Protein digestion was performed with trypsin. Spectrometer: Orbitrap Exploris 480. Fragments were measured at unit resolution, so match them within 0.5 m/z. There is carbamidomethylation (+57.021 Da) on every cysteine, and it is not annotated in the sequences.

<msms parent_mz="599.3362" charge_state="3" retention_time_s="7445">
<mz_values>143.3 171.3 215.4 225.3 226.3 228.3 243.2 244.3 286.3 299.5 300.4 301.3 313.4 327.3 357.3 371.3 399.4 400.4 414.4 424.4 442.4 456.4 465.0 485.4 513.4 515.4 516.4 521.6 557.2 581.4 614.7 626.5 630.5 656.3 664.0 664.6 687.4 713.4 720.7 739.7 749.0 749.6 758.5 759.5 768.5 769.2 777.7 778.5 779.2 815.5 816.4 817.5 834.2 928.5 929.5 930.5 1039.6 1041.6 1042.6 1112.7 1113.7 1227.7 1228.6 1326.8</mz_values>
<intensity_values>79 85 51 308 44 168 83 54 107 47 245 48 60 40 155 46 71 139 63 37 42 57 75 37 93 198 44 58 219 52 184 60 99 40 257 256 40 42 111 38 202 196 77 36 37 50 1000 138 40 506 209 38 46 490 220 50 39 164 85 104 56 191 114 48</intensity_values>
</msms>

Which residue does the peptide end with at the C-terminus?
Lysine, i.e. K.

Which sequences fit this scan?
(ac)-SLGGIVDAILGKDDRPK (very strong, 99%)

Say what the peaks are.
y15(2+) at 777.7; y7 at 815.5; y8 at 928.5; b2-H2O at 225.3; y12(2+) at 664.0; b3 at 300.4; y8+i at 929.5; y10(2+) at 557.2; y7+i at 816.4; y14(2+) at 749.0; y4 at 515.4; y11 at 1227.7; y11(2+) at 614.7; y9 at 1041.6; b4 at 357.3; y3 at 400.4; y11+i at 1228.6; y13(2+) at 720.7; y10 at 1112.7; y5 at 630.5; y9+i at 1042.6; b2 at 243.2; y6 at 758.5; y8(2+) at 465.0; y9(2+) at 521.6; y10+i at 1113.7; a2 at 215.4; y12 at 1326.8; y16(2+) at 834.2; y4+i at 516.4; a5 at 442.4; y6+i at 759.5

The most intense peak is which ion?
m/z 777.7 is labelled y15(2+), which refers to the last 15 residues (GGIVDAILGKDDRPK), charge 2+.

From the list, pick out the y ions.
y3, y4, y5, y6, y7, y8, y9, y10, y11, y12, y13, y14, y15 and y16.

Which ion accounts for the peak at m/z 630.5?
Identity of m/z 630.5: y5 - the last 5 residues (DDRPK), charge 1+.